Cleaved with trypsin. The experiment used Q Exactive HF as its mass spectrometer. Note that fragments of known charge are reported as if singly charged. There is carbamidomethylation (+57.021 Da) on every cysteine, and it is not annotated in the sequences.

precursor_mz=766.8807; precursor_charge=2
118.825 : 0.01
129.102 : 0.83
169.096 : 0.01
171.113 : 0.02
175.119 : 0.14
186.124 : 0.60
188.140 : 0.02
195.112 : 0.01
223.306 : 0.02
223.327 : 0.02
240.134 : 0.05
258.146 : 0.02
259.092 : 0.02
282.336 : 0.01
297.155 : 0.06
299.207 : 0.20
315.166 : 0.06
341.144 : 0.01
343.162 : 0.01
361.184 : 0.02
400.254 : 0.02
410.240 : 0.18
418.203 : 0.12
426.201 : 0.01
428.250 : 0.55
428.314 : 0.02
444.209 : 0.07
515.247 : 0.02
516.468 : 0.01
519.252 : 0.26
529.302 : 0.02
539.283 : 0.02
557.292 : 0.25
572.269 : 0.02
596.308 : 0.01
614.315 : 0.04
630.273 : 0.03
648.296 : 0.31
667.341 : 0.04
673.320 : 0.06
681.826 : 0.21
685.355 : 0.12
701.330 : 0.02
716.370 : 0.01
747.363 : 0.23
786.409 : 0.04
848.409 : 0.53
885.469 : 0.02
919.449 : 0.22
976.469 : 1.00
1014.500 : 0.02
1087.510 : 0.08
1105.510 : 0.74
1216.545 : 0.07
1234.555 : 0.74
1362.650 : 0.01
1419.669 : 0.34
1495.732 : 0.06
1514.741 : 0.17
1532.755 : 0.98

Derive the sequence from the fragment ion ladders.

Converting the precursor at m/z 766.8807 (2+) to neutral mass gives 1531.747 Da.

y series read C-terminus first; origin at water plus a proton (19.018):
y1 175.119: +156.101 = R
y(n) 361.184: +186.065 = a gap, perhaps W, or A + D, or E + G
y(n) 418.203: +57.019 = G
y(n) 519.252: +101.049 = T
y(n) 648.296: +129.044 = E
y(n) 747.363: +99.067 = V
y(n) 848.409: +101.046 = T
y(n) 919.449: +71.040 = A
y(n) 976.469: +57.020 = G
y(n) 1105.510: +129.041 = E
y(n) 1234.555: +129.045 = E
y(n) 1362.650: +128.095 = K
y(n) 1419.669: +57.019 = G
From the last y ion to the whole peptide (MH+): 113.09 = L/I

In the b series, reading runs from the N-terminus and begins at a proton (1.007):
b2 171.113: +170.106 = a gap, perhaps A + V, or G + L/I
b3 299.207: +128.094 = K
b4 428.250: +129.043 = E
b5 557.292: +129.042 = E
b6 614.315: +57.023 = G
b7 685.355: +71.040 = A
b9 885.469: +200.114 = a gap, perhaps L/I + S, or T + V

Sequence with mass gaps: LGKEEGATVETG<gap 186.065>R. L is written for L/I.

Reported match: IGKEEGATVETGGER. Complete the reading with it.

- GE: calculated 186.064, observed 186.065
Calculated mass 1531.748 Da; observed 1531.747 Da.

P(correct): 99%
Fragment annotation:
175.119 y1
361.184 y3
418.203 y4
519.252 y5
648.296 y6
747.363 y7
848.409 y8
919.449 y9
976.469 y10
1105.510 y11
1234.555 y12
1362.650 y13
681.826 y13 2+
1419.669 y14
171.113 b2
299.207 b3
428.250 b4
557.292 b5
614.315 b6
685.355 b7
885.469 b9
1087.510 y11-H2O
1216.545 y12-H2O
673.320 y13-NH3 2+
701.330 y14-H2O 2+
410.240 b4-H2O
539.283 b5-H2O
596.308 b6-H2O
667.341 b7-H2O
400.254 a4
529.302 a5
1532.755 p
186.124 GK internal
240.134 KE-H2O internal
258.146 KE internal
259.092 EE internal
297.155 GKE-H2O internal
315.166 GKE internal
444.209 GKEE internal